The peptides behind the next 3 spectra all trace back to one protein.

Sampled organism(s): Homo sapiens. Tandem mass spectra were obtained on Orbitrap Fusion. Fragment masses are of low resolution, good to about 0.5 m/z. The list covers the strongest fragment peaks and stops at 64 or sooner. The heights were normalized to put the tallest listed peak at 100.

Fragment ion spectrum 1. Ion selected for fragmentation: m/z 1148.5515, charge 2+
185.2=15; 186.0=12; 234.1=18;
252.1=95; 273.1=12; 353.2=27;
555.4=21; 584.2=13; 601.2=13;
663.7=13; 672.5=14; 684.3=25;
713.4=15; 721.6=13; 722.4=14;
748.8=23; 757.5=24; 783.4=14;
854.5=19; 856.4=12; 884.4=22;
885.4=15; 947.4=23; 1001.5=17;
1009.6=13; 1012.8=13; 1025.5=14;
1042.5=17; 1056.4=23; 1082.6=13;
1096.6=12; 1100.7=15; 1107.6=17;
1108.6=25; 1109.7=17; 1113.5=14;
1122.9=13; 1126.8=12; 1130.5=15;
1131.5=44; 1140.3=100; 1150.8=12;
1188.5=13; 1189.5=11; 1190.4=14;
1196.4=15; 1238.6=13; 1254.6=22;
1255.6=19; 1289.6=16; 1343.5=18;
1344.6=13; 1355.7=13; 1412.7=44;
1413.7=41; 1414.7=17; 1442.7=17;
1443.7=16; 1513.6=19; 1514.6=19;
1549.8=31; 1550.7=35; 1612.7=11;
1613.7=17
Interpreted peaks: 252.1 y2, 353.2 y3, 555.4 y5, 684.3 y6, 783.4 y7, 854.5 y8, 1082.6 y10, 1254.6 y12, 1355.7 y13, 1412.7 y14, 1549.8 y15, 186.0 b2, 273.1 b3, 884.4 b8, 1042.5 b10, 1113.5 b11, 1343.5 b13, 672.5 b13^2, 1442.7 b14, 1513.6 b15, 757.5 b15^2, 1612.7 b16, 234.1 y2-H2O, 601.2 b6-H2O, 1025.5 b10-NH3, 1196.4 b12-H2O, 856.4 a8, 885.4 b8+i, 1255.6 y12+i, 1344.6 b13+i, 1413.7 y14+i, 1443.7 b14+i, 1514.6 b15+i, 1550.7 y15+i
Leading candidate: NASMNTQHGTATEVAVETTTPK[Label:13C(6)15N(2)]
Confidence: 99%

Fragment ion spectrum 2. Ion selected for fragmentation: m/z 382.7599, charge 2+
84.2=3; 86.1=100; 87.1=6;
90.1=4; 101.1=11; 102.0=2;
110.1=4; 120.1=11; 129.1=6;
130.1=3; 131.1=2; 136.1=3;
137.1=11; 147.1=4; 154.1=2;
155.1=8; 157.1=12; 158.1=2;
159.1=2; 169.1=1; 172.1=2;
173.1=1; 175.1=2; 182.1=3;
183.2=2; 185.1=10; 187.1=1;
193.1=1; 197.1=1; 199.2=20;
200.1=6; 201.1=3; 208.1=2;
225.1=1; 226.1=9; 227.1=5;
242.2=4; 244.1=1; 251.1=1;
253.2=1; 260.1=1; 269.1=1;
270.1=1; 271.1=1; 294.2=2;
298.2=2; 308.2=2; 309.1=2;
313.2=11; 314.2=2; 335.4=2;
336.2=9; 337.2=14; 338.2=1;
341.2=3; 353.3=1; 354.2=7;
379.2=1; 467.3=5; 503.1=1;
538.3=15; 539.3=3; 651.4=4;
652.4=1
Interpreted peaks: 155.1 y1, 226.1 y2, 354.2 y3, 467.3 y4, 538.3 y5, 651.4 y6, 227.1 b2, 539.3 b5, 137.1 y1-H2O, 208.1 y2-H2O, 336.2 y3-H2O, 337.2 y3-NH3, 199.2 a2, 652.4 y6+i
Leading candidate: LLAIQAK[Label:13C(6)15N(2)]
Confidence: 99%

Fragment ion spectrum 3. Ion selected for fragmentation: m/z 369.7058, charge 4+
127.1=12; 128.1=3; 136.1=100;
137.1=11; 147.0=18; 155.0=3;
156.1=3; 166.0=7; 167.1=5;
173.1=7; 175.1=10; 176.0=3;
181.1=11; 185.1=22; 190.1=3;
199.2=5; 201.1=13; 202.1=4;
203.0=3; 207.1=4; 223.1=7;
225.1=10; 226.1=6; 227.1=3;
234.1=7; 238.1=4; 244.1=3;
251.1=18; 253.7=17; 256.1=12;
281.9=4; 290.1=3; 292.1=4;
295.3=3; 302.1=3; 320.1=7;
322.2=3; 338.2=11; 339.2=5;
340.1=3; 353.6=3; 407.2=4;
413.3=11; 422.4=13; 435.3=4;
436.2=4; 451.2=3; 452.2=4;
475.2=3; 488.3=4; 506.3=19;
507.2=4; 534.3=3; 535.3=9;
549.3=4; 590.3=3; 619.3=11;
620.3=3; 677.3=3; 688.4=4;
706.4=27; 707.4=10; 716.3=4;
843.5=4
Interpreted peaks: 185.1 y1, 256.1 y2, 506.3 y4, 253.7 y4^2, 619.3 y5, 706.4 y6, 843.5 y7, 422.4 y7^2, 535.3 y9^2, 292.1 b2, 407.2 b3, 238.1 y2-H2O, 413.3 y7-H2O^2, 136.1 immonium Y, 507.2 y4+i, 620.3 y5+i, 707.4 y6+i
Leading candidate: YQDIIHSIHLAR[Label:13C(6)15N(4)]
Confidence: 99%

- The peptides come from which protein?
  Tyrosine-protein kinase BAZ1B (BAZ1B, Q9UIG0).

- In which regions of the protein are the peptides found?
  LLAIQAK (847-853), NASMNTQHGTATEVAVETTTPK (964-985), YQDIIHSIHLAR (1025-1036).

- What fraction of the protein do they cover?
  41 of 1483 residues (3%).